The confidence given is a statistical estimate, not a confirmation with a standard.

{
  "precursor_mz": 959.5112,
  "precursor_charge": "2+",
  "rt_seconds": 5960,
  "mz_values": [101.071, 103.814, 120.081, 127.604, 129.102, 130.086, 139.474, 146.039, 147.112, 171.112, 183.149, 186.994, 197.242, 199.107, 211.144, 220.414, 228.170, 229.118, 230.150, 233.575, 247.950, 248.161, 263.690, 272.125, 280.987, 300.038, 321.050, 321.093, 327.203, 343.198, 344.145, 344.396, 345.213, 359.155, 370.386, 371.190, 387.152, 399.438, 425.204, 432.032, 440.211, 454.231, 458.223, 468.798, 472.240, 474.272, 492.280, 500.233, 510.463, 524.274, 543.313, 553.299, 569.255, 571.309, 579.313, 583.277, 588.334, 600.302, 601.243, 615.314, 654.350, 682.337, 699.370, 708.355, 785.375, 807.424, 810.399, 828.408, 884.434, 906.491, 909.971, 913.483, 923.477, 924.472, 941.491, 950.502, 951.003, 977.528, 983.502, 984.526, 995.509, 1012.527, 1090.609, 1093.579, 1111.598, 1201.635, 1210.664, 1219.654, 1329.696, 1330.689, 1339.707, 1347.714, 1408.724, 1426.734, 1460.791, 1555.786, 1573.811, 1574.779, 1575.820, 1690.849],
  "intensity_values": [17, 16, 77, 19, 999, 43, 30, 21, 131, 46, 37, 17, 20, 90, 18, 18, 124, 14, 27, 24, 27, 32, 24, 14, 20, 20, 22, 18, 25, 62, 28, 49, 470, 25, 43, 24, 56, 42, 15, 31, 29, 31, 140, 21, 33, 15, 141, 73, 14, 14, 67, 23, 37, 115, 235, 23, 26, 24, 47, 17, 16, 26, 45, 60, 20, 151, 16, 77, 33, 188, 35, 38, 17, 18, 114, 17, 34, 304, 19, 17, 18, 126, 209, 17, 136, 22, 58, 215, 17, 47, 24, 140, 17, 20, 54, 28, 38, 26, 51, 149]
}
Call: VKDDLQELAVVESFPTK, probability 99%
Modified residues: none; Monoisotopic mass: 1917.0095 Da; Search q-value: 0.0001; Protein: Translation initiation factor IF-3 (infC, P0A709); Position in protein: 148-164
What each peak is: y1-H2O 129.102; y3 345.213; y9 977.528; y5 579.313; y11 1219.654; y10 1090.609; y8 906.491; y7 807.424; y15 1690.849; y4 492.280; b4 458.223; y12 1347.714; b10 1111.598; y1 147.112; b9 1012.527; b2 228.170; b5 571.309; b8 941.491; internal PT 199.107; b7 828.408; imm. F 120.081; a5 543.313; b3 343.198; y6 708.355; b11 1210.664; y13 1460.791; y14 1575.820; y12-NH3 1330.689; internal AV 171.112; b6 699.370; y1-NH3 130.086; b14 1573.811; y16^2 909.971; precursor-NH3^2 951.003; internal KDDL 472.240; y2 248.161; b4-H2O 440.211; internal DDL 344.145; b14-H2O 1555.786; y2-H2O 230.150; b6-NH3 682.337; internal KDD 359.155; y3-H2O 327.203; b12 1339.707; internal LQE 371.190; b5-H2O 553.299; y11-H2O 1201.635; b13 1426.734; b9-NH3 995.509; b2-NH3 211.144; b8-NH3 924.472; y12-H2O 1329.696; imm. Q 101.071; precursor-H2O^2 950.502; b8-H2O 923.477; b13-H2O 1408.724; b10-H2O 1093.579; b7-H2O 810.399; y4-H2O 474.272; internal DL 229.118

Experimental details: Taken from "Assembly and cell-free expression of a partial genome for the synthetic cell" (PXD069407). Sample conditions: material: cell-free expression reaction (PURE system); time: 16 h at 37 °C; extract: tryptic digest. Digest: trypsin. Instrument: Q Exactive.